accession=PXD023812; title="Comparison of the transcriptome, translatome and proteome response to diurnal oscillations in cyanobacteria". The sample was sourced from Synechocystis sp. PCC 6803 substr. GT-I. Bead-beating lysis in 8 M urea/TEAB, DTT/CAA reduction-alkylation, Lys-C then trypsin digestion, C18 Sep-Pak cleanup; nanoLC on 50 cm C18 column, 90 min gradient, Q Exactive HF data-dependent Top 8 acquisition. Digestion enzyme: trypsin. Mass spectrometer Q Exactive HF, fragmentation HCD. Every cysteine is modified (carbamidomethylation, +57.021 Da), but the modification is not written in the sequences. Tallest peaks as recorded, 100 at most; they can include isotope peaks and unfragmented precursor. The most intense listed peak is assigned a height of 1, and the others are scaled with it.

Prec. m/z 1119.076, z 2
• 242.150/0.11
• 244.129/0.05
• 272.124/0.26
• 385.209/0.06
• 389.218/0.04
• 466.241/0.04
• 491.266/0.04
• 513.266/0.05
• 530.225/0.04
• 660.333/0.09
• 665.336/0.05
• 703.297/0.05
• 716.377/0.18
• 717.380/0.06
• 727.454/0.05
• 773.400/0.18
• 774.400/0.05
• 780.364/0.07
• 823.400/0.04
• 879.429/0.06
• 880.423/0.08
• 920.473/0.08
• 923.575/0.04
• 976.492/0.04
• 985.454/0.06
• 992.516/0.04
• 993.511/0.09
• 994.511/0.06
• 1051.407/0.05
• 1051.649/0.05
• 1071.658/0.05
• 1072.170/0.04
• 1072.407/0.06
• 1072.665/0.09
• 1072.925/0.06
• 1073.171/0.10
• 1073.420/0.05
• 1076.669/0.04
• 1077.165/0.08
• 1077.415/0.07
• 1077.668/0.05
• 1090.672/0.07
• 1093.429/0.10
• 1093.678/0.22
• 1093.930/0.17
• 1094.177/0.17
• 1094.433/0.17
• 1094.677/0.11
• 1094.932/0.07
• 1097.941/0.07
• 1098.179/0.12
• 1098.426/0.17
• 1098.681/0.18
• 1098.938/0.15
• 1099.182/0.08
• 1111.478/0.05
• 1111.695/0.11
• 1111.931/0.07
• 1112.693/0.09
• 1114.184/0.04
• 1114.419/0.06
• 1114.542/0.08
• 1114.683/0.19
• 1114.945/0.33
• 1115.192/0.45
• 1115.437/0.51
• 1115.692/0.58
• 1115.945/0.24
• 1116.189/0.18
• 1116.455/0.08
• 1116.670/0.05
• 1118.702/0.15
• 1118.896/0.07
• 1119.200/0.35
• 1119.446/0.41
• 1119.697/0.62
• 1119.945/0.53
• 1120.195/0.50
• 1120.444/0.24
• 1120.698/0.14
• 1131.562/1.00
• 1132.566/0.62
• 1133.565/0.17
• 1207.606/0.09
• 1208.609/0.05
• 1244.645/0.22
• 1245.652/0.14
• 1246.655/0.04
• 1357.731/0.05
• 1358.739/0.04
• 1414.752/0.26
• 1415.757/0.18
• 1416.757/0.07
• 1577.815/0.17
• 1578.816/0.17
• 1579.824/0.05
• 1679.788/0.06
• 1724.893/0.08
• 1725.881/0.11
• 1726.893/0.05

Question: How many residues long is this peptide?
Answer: Length: 21 residues.

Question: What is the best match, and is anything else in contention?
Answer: DGVLQFYGLLPNFGPGAMNVK
Certainty: 99%

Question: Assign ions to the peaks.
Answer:
ion	m/z
a_3	244.13
b_3	272.12
b_4	385.21
internal-LQF	389.22
y_4	491.27
b_5	513.27
b_6	660.33
y_7	716.38
y_7+i	717.38
y_8	773.40
y_8+i	774.40
b_7	823.40
b_8	880.42
y_9	920.47
b_9	993.51
b_9+i	994.51
y_11-17	1114.54
y_11	1131.56
y_11+i	1132.57
y_11+2i	1133.57
y_12	1244.65
y_12+i	1245.65
y_12+2i	1246.66
y_13	1357.73
y_13+i	1358.74
y_14	1414.75
y_14+i	1415.76
y_14+2i	1416.76
y_15	1577.82
y_15+i	1578.82
y_15+2i	1579.82
y_16	1724.89

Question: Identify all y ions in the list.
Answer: y4, y7, y8, y9, y11, y12, y13, y14, y15 and y16.

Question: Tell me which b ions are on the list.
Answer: b3, b4, b5, b6, b7, b8 and b9.